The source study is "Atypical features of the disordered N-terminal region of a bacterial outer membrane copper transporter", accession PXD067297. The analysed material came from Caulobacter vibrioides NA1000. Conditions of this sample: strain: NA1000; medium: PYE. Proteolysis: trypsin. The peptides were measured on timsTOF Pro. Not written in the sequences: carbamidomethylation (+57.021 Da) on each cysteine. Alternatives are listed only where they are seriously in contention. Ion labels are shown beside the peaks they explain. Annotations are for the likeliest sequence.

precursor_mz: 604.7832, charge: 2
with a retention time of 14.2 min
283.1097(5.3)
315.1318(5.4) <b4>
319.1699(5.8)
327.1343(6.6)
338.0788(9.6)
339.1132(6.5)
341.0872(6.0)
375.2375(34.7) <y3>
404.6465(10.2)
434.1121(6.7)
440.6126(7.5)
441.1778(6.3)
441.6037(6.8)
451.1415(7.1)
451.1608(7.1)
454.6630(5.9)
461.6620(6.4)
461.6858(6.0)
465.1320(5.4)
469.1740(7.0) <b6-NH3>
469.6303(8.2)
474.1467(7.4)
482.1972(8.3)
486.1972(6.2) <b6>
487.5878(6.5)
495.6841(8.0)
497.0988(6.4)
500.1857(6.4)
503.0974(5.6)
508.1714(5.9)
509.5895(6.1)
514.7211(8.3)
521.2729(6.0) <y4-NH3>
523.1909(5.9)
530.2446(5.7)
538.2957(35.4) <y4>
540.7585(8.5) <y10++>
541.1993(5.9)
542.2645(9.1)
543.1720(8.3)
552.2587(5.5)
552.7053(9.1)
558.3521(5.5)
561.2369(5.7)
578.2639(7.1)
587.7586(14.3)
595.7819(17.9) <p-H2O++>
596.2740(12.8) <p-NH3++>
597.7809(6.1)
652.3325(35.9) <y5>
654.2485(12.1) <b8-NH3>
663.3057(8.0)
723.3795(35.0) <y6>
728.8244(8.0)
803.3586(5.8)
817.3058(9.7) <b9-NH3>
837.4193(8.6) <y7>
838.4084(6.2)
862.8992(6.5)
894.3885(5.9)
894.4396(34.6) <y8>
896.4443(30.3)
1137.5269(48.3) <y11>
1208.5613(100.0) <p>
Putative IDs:
- AGGEGNANYSIR (prob. 99%)
Modified residues: none
Molecular formula: C49H77N17O19
Monoisotopic mass: 1207.5582 Da
Precursor error: -5.2 ppm
Share of listed intensity explained: 54%
Cleavages seen: 8 of 11
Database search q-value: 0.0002
Protein match: TonB-dependent receptor (CCNA_03248, A0A0H3CB68)
Position in protein: 97-108
Measured neutral mass: 1207.552 Da
Cleavage: one end was not made by the enzyme
Order not fixed by the main ion series: G3-E4, S10-R12